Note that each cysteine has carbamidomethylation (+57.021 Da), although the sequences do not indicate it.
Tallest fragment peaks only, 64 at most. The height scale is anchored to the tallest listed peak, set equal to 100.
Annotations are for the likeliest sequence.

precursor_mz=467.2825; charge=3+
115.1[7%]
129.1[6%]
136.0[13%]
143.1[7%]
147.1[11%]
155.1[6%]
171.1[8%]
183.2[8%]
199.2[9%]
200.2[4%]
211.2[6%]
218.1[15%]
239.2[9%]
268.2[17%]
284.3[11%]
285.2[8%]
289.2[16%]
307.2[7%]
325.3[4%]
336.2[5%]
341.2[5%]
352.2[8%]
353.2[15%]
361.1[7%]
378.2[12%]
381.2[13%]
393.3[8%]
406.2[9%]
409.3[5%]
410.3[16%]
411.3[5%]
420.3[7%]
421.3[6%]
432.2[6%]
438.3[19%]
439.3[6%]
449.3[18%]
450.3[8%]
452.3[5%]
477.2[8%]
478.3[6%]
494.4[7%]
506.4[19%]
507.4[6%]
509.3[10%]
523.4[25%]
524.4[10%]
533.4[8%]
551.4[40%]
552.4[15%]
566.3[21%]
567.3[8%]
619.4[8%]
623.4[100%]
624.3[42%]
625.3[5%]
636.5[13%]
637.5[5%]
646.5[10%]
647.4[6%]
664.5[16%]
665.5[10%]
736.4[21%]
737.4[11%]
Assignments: y1 +K = 147.1; y2 +A = 218.1; y3 +A = 289.2; y4 +Y = 452.3; y5 +G = 509.3; y6 +G = 566.3; y7 +G = 623.4; y8 +L = 736.4; b2 +LG = 171.1; b3 +P = 268.2; b4 +L = 381.2; b5 +G = 438.3; b6 +L = 551.4; b7 +L = 664.5; y1-H2O = 129.1; b5-H2O = 420.3; b6-H2O = 533.4; a2 = 143.1; a4 = 353.2; a5 = 410.3; a6 = 523.4; immonium Y = 136.0; b5+i = 439.3; b6+i = 552.4; y6+i = 567.3; y7+i = 624.3; y8+i = 737.4
Best hit: LGPLGLLLGGGYAAK
Probability: 99%
Modifications: none
Precursor mass error: +1.6 ppm
Measured neutral mass: 1398.826 Da
Stretches of unproven order: L1-G2

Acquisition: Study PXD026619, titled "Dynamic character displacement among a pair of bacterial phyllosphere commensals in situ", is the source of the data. Species in the dataset: Rhizobium sp. Leaf68 and Sphingomonas sp. Leaf257. Cleavage enzyme: trypsin. For these measurements the instrument was Orbitrap Fusion and fragmentation was done by HCD. Fragments were measured at unit resolution, so match them within 0.5 m/z.